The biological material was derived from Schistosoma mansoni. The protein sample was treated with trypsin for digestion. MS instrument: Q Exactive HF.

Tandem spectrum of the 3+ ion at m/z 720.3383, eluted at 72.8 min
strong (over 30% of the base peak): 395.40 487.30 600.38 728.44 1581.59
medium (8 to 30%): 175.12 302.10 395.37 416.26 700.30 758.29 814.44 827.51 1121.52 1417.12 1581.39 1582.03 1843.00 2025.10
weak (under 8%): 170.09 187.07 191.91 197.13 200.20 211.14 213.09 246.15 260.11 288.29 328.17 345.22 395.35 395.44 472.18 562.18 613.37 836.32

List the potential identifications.
#1 N[Deamidated]ADMEPVMQEDAVQIAAVAR - 0.98

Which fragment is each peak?
y1 (175.12); y2 (246.15); y3 (345.22); y4 (416.26); y5 (487.30); y6 (600.38); y7 (728.44); y8 (827.51); b2 (187.07); b3 (302.10); b5 (562.18); b7 (758.29); int. PV (197.13); int. MQ (260.11); int. PVM (328.17); int. PVMQED (700.30)

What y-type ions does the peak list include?
y1, y2, y3, y4, y5, y6, y7 and y8.

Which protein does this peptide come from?
Dynein light chain (A0A3Q0KUT2), residues 10 to 29 (shared; other genes: 1).

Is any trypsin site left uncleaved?
None.

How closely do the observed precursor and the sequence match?
The m/z should be 720.3418 in theory, so the error is -4.8 ppm.